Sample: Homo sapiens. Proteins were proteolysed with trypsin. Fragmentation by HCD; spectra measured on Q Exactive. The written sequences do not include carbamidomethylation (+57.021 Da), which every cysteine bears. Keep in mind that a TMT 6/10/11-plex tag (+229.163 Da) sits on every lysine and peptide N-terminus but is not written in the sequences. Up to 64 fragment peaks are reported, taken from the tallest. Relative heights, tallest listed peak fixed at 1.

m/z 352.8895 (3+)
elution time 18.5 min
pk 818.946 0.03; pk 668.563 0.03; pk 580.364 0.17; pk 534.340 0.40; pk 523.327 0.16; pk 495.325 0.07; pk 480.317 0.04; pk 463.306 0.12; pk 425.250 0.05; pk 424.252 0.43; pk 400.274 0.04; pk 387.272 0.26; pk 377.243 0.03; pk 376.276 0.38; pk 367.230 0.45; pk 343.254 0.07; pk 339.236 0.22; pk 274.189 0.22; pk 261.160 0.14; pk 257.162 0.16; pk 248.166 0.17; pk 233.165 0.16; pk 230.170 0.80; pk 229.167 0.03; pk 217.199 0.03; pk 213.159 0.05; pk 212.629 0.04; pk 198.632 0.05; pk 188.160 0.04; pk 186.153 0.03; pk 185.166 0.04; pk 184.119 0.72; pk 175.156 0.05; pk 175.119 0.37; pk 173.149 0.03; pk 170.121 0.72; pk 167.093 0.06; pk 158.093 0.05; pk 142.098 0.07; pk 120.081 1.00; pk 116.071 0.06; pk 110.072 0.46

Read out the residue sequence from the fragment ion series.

The precursor at m/z 352.8895 with charge 3+ has a neutral mass of 1055.647 Da.

y ladder, read from the C-terminal end, beginning with water plus a proton (19.018):
y1 175.119: +156.101 = R
y2 274.189: +99.070 = V
y3 387.272: +113.083 = L/I
y4 534.340: +147.068 = F
From the last y ion to the intact peptide (MH+): 522.31 = tentatively H + R, after taking off the terminal +229.16, order unknown

b ladder from the N-terminus, baseline proton = 1.007:
b1 367.230: +366.223 = H with the terminal +229.16
b2 424.252: +57.022 = G

Joining the ladders at b 424.252 and y 534.340: 99.07 = V

The peptide matched here is HGVFLVR; its mass is calculated as 1055.644 Da. Note that the steps do not separate L from I.

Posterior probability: 99%
Assignments:
mz,ion
110.07,imm(H)
120.08,imm(F)
158.09,y1-NH3
175.12,y1
184.12,b1^2
185.17,internal LV-CO
212.63,b2^2
213.16,internal LV
230.17,whole tag
233.17,internal FL-CO
257.16,y2-NH3
261.16,internal FL
274.19,y2
339.24,a1
367.23,b1
387.27,y3
424.25,b2
495.33,a3
534.34,y4